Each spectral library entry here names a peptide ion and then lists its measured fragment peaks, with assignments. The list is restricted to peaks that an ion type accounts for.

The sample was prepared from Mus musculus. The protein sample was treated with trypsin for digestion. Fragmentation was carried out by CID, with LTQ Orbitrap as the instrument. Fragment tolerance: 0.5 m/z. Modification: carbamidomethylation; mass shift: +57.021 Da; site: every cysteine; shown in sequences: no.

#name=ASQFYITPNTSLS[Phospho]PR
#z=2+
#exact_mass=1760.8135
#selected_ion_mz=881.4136
272.15|3 (y2),
434.00|5 (b4),
439.18|4 (y3),
454.30|3 (y4-H3PO4),
579.11|4 (b5-H2O),
597.23|15 (b5),
621.11|4 (y5-H2O),
692.17|19 (b6-H2O),
710.20|28 (b6),
793.25|23 (b7-H2O),
811.28|26 (b7),
832.21|52 (precursor-H3PO4^2),
853.43|10 (y8-H3PO4),
854.37|15 (y7),
951.32|87 (y8),
952.45|6 (y8+i),
954.50|4 (y9-H3PO4),
1022.48|5 (b9),
1052.33|100 (y9),
1053.41|15 (y9+i),
1105.45|3 (b10-H2O),
1123.39|6 (b10),
1147.38|4 (y10-H2O),
1165.41|39 (y10),
1166.41|3 (y10+i),
1305.66|5 (b12-H2O),
1323.38|8 (b12),
1328.51|14 (y11)
END
Confidence: firm, 98%

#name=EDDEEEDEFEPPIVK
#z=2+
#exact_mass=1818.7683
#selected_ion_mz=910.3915
456.31|5 (y4),
535.34|16 (y5-H2O),
553.41|86 (y5),
682.53|14 (y6),
729.11|11 (b6-H2O),
829.33|18 (y7),
958.40|8 (y8),
973.09|7 (b8-H2O),
990.97|9 (b8),
1073.38|5 (y9),
1120.13|19 (b9-H2O),
1138.36|9 (b9),
1202.41|11 (y10),
1249.35|22 (b10-H2O),
1267.25|100 (b10),
1268.28|16 (b10+i),
1346.47|7 (b11-H2O),
1460.60|5 (y12),
1574.37|8 (b13)
END
Confidence: firm, 99%